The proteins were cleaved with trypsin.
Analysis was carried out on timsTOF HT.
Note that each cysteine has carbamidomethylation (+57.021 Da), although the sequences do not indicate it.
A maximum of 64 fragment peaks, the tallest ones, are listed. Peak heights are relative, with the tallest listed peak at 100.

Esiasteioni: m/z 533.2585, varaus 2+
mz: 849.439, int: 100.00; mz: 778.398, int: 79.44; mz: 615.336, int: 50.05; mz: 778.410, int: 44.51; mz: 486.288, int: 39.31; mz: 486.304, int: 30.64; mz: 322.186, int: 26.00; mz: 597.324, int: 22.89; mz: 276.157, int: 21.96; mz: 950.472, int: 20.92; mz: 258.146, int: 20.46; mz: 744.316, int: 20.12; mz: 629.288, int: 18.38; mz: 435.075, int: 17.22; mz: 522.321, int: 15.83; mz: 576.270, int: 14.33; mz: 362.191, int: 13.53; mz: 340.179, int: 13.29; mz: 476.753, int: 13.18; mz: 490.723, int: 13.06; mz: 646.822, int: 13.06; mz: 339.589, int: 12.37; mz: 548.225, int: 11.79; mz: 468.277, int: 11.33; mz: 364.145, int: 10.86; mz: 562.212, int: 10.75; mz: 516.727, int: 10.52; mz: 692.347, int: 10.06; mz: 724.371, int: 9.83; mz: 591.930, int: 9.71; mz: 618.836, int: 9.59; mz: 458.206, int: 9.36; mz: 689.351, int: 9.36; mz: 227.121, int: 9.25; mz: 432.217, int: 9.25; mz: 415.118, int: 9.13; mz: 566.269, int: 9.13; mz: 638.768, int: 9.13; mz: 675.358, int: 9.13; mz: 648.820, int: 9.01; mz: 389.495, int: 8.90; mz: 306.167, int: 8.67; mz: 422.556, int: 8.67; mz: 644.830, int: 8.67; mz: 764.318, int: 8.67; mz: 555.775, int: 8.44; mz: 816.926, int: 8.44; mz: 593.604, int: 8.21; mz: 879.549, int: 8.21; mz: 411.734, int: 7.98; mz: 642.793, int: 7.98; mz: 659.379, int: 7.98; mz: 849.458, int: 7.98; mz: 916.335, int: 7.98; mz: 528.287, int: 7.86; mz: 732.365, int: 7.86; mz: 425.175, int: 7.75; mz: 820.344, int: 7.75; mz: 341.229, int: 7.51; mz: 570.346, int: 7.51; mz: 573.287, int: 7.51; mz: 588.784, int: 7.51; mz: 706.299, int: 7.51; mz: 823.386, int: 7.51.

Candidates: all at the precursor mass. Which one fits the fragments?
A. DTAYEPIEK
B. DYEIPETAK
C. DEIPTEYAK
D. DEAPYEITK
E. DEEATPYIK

Candidate A.

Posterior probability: 0.99
Peak annotations: y2 +EK 276.157, y4 +PI 486.288, y5 +E 615.336, y6 +Y 778.398, y7 +A 849.439, y8 +T 950.472, y2-18 258.146, y4-18 468.277, y5-18 597.324, b5-18 562.212